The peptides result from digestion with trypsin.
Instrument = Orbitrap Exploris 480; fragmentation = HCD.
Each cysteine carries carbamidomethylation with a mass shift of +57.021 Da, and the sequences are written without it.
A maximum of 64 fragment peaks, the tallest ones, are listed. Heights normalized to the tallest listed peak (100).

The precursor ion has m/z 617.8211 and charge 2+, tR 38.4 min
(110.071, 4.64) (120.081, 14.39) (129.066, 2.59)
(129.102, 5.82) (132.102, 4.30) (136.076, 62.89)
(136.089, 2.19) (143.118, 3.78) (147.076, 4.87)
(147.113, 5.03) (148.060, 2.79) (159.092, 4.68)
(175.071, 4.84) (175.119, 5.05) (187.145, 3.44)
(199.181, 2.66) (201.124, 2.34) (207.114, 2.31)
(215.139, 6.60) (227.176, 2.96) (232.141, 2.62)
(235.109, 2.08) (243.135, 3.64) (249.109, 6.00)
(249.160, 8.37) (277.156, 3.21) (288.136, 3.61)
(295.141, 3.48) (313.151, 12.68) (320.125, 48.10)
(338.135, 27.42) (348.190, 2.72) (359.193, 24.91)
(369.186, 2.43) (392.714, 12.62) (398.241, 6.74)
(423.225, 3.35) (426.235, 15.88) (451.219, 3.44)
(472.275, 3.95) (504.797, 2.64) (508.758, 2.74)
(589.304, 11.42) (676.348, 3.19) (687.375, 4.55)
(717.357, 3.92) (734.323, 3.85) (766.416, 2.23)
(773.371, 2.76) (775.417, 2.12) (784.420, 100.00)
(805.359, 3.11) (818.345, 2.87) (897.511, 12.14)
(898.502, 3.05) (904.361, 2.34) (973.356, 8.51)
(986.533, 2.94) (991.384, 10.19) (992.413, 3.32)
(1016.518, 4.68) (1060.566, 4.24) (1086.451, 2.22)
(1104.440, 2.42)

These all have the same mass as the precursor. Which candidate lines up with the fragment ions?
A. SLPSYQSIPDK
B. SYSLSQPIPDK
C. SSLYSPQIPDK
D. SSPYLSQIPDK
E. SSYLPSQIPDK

E, peptide SSYLPSQIPDK. b and y ions matched to peaks: 5 for A, 8 for B, 8 for C, 6 for D and 11 for E.

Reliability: 0.99
Labelled peaks:
* 129.102 = y1-H2O
* 136.076 = imm. Y
* 147.076 = a2
* 147.113 = y1
* 175.071 = b2
* 249.160 = internal YL-CO
* 277.156 = internal YL
* 295.141 = internal PSQ-H2O
* 313.151 = internal PSQ
* 320.125 = b3-H2O
* 338.135 = b3
* 359.193 = y3
* 392.714 = y7++
* 423.225 = a4
* 426.235 = internal LPSQ
* 451.219 = b4
* 472.275 = y4
* 687.375 = y6
* 766.416 = y7-H2O
* 784.420 = y7
* 897.511 = y8
* 1060.566 = y9